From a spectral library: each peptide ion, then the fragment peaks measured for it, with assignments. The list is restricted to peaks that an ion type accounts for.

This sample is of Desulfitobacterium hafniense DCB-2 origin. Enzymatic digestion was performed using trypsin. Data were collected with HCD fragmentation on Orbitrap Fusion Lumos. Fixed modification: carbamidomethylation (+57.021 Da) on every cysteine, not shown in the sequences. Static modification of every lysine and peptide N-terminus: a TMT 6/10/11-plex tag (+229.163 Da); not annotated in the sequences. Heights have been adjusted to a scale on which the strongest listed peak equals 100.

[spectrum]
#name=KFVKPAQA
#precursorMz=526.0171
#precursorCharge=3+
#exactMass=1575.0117
200.11 [30] y2-H2O
201.09 [22] y2-NH3
218.12 [10] y2
230.17 [100] cleaved tag
294.22 [19] b1++
367.76 [27] b2++
369.18 [6] y4-NH3
386.21 [25] y4
417.29 [22] b3++
520.35 [5] parent-NH3+++
520.68 [6] parent-NH3+++ M+1
587.44 [8] b1
595.92 [14] b4++
734.51 [7] b2
743.47 [11] y5
833.58 [8] b3
989.61 [5] y7
Estimated confidence: near certain, 98%

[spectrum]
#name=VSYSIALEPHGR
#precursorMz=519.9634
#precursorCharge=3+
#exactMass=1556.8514
102.06 [5] imm E
110.07 [9] imm H
136.08 [7] imm Y
157.13 [10] int IA-CO
175.12 [11] y1
185.10 [7] y3++
185.13 [6] int IA
195.09 [4] int HG
207.13 [4] int PH-CO
215.14 [4] int LE-CO
230.17 [11] cleaved tag
232.14 [15] y2
233.63 [12] y4++
235.12 [16] int PH
243.14 [3] int LE
289.15 [8] y5-H2O++
301.25 [5] a1
329.24 [10] b1
352.18 [7] y3-NH3
369.20 [11] y3
398.26 [2] b2-H2O
416.27 [19] b2
448.25 [4] y4-H2O
449.23 [10] y4-NH3
466.26 [100] y4
551.34 [8] a3
561.33 [5] b3-H2O
577.29 [9] y5-H2O
579.34 [30] b3
595.30 [19] y5
638.38 [12] a4
648.36 [36] b4-H2O
666.37 [93] b4
708.38 [26] y6
751.46 [10] a5
761.45 [10] b5-H2O
779.42 [21] y7
779.46 [25] b5
822.50 [3] a6
850.49 [38] b6
892.51 [3] y8
893.51 [3] y8 M+1
963.58 [4] b7
Estimated confidence: near certain, 99%

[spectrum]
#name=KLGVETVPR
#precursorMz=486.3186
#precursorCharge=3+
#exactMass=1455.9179
112.09 [6] imm R-NH3
158.09 [15] y1-NH3
175.12 [41] y1
230.17 [67] cleaved tag
255.15 [77] y2-NH3
272.18 [42] y2
294.22 [25] b1++
350.76 [10] b2++
371.24 [8] y3
379.28 [35] b3++
428.81 [26] b4++
472.29 [39] y4
493.33 [100] b5++
534.85 [27] b6-H2O++
543.86 [75] b6++
584.39 [5] b7-H2O++
584.89 [6] b7-H2O++ M+1
593.39 [12] b7++
593.89 [13] b7++ M+1
601.34 [20] y5
700.41 [7] y6
757.43 [30] y7
870.51 [28] y8
985.66 [6] b5
Estimated confidence: near certain, 99%